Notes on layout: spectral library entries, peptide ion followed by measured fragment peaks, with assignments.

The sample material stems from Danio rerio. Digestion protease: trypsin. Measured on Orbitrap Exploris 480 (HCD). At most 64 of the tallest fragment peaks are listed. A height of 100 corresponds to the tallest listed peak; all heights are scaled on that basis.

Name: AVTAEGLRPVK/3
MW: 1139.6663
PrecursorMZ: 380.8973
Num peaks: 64
110.071 10
120.081 6
127.087 3
129.102 22 y1-H2O
130.086 17 y1-NH3
132.102 13
136.076 25
143.118 100 a2
145.097 62 int. TA-CO
147.113 33 y1
155.082 4 int. TA-H2O
156.077 15
169.135 4 int. PV-CO
171.113 20 b2
173.092 41 int. TA
173.129 10 int. VT-CO
175.118 6
197.130 4 int. PV
201.089 5 int. AE
201.123 7 int. VT
203.104 4
207.113 8
219.134 10
225.099 7
249.160 14
262.144 3
269.163 3
330.682 11
331.183 30
333.192 4
335.227 5 y6++
343.234 6 y3
356.194 4
363.193 4
390.741 8 y7-H2O++
399.746 10 y7++
435.265 18 y8++
456.260 5 int. EGLR
466.245 4
467.228 9
476.789 3
477.281 4
484.256 5
485.788 27 y9++
490.783 6
499.340 7 y4
514.245 4
519.270 8
530.333 5
541.352 4
542.218 5
563.306 9
564.307 14
612.424 5 y5
628.349 4
647.334 4
652.388 6
660.358 10
661.360 18
669.441 52 y6
780.473 9 y7-H2O
796.462 6
798.483 69 y7
869.521 16 y8
Estimated probability: 99%

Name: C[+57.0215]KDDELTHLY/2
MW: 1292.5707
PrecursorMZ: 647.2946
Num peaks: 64
110.071 100 imm H
120.081 12
129.102 65
133.043 18 a1
136.075 13 imm Y
156.078 12
173.129 7
182.081 12 y1
187.144 14 int. LT-CO
199.180 7
200.139 7
207.113 12
215.140 27 int. LT
228.135 10
239.115 8 int. TH
249.163 7
251.151 16 int. HL
260.108 15
263.141 15
271.124 13 b2-H2O
272.106 11 b2-NH3
279.134 15
289.133 14 b2
295.166 17 y2
331.179 12
352.198 11 int. LTH
359.174 11
432.225 23 y3
433.222 8
442.208 7
456.229 22
460.223 7
474.236 8
486.218 20
491.207 36 b8-H2O++
500.213 58 b8++
519.195 9 b4
530.280 7
533.273 11 y4
542.755 10
543.270 7
545.316 7
555.300 9
556.757 19 b9++
565.763 9
567.278 11 y9++
612.310 8
638.287 10 prec-H2O++
638.781 8 prec-NH3++
693.285 9
711.306 11
761.321 10 b6
775.400 9 y6
810.358 7
824.379 10
834.361 7
844.355 22 b7-H2O
845.340 11 b7-NH3
862.359 41 b7
890.426 9 y7
981.416 11 b8-H2O
999.424 19 b8
1005.451 29 y8
1030.467 14
Estimated probability: 99%

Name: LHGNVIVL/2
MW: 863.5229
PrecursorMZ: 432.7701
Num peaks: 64
110.071 13 imm H
118.086 5
120.081 100
120.091 7
123.116 7
129.102 19
132.102 33 y1
136.076 12
143.118 11
147.113 8
157.135 5
159.076 6
159.113 18
166.086 7
173.129 18
175.119 13
185.165 17
187.072 12
187.108 27
199.181 7
201.124 23
202.127 24
207.113 13
208.953 64
210.927 7
210.951 88
212.949 10
215.139 10
216.123 14
219.134 11
223.109 5
231.171 27 y2
235.108 33
245.186 23
246.189 31
247.148 9
251.150 15 b2
282.073 8
301.196 10
316.165 5
320.919 16
322.918 10
327.212 5
334.177 5
344.974 11
345.019 7
346.975 15
361.027 13
363.026 34
371.207 5
408.200 6
415.034 19
417.034 8
422.215 11 b4
458.300 8
486.247 5
493.288 13 a5
499.265 6
504.258 6 b5-NH3
521.284 74 b5
606.374 12 a6
634.365 32 b6
653.418 11
733.438 6 b7
Estimated probability: 98%